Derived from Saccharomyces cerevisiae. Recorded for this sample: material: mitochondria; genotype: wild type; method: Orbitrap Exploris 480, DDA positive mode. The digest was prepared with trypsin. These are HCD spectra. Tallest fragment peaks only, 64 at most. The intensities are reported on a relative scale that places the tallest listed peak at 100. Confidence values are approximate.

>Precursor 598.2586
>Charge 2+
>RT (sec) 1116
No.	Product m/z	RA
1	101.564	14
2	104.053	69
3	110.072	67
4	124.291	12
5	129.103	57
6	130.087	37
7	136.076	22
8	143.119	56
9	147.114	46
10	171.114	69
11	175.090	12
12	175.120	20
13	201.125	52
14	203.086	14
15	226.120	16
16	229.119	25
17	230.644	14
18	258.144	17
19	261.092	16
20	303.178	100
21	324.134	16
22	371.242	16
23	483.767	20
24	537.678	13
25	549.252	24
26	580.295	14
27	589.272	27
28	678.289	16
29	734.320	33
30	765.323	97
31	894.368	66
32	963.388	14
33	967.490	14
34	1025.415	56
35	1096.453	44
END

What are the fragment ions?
[(104.053, "M immonium"), (143.119, "a2"), (171.114, "b2"), (175.090, "internal AM-CO"), (175.120, "y1"), (203.086, "internal AM"), (261.092, "internal ME"), (303.178, "y2"), (549.252, "y4"), (678.289, "y5"), (765.323, "y6"), (894.368, "y7"), (1025.415, "y8"), (1096.453, "y9")]

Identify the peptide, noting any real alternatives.
VAMESEMDQR, probability 99%